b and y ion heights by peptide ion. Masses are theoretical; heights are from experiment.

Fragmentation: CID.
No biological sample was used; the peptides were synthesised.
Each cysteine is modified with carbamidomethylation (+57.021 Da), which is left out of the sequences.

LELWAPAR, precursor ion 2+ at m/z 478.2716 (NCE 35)
175.119:3.2 "y1"
243.134:71.9 "b2"
246.156:0.7 "y2"
343.209:34.1 "y3"
356.218:37.8 "b3"
357.208:51.7 "y6(2+)"
414.246:64.4 "y4"
421.730:3.0 "y7(2+)"
542.297:30.4 "b4"
600.325:78.6 "y5"
613.334:20.5 "b5"
710.387:0.4 "b6"
713.409:100.0 "y6"
781.424:6.4 "b7"
842.452:2.4 "y7"

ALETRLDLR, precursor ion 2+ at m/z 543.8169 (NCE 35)
175.119:2.9 "y1"
185.128:0.4 "b2"
258.661:0.1 "y4(2+)"
288.203:72.2 "y2"
314.171:0.1 "b3"
387.235:5.8 "y6(2+)"
400.219:0.1 "b7(2+)"
403.230:0.3 "y3"
415.219:0.2 "b4"
451.756:0.3 "y7(2+)"
508.298:0.2 "y8(2+)"
516.314:0.7 "y4"
571.320:0.6 "b5"
672.415:0.1 "y5"
684.404:0.3 "b6"
773.463:0.1 "y6"
799.431:100.0 "b7"
902.505:0.1 "y7"
912.515:1.6 "b8"

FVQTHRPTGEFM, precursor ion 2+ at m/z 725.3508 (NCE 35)
247.144:1.4 "b2"
297.127:3.4 "y2"
375.203:1.0 "b3"
385.209:9.2 "b6(2+)"
419.200:1.9 "y7(2+)"
426.169:2.6 "y3"
476.250:4.4 "b4"
483.191:9.5 "y4"
484.259:4.6 "b8(2+)"
538.253:4.0 "y9(2+)"
577.291:100.0 "b10(2+)"
584.238:8.0 "y5"
602.282:12.3 "y10(2+)"
613.309:3.9 "b5"
650.825:91.1 "b11(2+)"
681.291:16.4 "y6"
769.410:2.8 "b6"
837.392:2.3 "y7"
866.463:2.8 "b7"
967.511:14.7 "b8"
974.451:7.9 "y8"
1024.532:0.3 "b9"
1075.499:1.8 "y9"
1153.575:2.0 "b10"
1203.557:2.8 "y10"
1300.643:10.4 "b11"
1302.626:2.3 "y11"